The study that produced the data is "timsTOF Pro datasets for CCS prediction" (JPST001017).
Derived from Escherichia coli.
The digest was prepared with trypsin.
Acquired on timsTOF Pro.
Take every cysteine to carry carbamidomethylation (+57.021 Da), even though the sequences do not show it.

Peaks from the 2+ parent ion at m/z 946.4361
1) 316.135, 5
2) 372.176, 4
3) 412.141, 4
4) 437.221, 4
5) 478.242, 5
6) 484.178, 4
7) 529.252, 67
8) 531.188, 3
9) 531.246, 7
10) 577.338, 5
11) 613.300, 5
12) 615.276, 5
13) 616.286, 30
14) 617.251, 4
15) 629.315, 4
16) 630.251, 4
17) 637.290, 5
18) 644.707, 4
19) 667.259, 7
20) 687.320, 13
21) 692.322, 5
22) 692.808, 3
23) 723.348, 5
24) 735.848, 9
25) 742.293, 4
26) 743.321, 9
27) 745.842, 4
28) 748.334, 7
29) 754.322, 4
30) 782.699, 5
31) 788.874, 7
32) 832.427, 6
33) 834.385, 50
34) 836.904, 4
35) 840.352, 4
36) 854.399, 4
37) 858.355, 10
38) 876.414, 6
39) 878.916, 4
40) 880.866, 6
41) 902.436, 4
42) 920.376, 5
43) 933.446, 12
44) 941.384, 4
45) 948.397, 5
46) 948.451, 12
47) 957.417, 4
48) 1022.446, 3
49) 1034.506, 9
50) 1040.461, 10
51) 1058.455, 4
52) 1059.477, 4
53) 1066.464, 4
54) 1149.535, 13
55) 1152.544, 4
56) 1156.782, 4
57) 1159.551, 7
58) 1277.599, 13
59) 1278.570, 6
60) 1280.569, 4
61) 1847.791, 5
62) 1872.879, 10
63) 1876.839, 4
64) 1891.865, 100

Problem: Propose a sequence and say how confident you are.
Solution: EWEGLQDTVFASPPCR, secure

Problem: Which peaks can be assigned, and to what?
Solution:
b2	316.135
b4-H2O	484.178
y4	529.252
b5	615.276
y5	616.286
y6	687.320
y14++	788.874
y7	834.385
b7-H2O	840.352
b7	858.355
y8	933.446
b8-H2O	941.384
y9	1034.506
b9-H2O	1040.461
y10	1149.535
y11	1277.599
prec	1891.865

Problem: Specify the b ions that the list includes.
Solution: b2, b5 and b7.

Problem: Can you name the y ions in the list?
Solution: y4, y5, y6, y7, y8, y9, y10, y11 and y14.